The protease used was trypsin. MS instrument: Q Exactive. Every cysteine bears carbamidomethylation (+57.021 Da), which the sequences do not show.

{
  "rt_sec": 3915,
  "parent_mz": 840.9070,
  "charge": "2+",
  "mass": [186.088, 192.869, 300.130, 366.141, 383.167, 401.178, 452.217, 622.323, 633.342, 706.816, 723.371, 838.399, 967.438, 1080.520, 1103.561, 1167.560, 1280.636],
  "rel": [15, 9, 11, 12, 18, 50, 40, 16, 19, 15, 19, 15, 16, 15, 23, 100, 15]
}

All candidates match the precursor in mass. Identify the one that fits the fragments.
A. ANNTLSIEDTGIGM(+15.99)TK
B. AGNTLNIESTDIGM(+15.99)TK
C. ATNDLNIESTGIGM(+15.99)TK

A, which is ANNTLSIEDTGIGM(+15.99)TK. Matched b and y ions stand at 11 for A, 1 for B and 3 for C.

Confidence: 99%
Marked peaks:
1167.560 y11
401.178 b4
452.217 y4
1103.561 y11-CH4SO
723.371 y7
383.167 b4-H2O
967.438 y9
622.323 y6
1280.636 y12
186.088 b2
838.399 y8
1080.520 y10
300.130 b3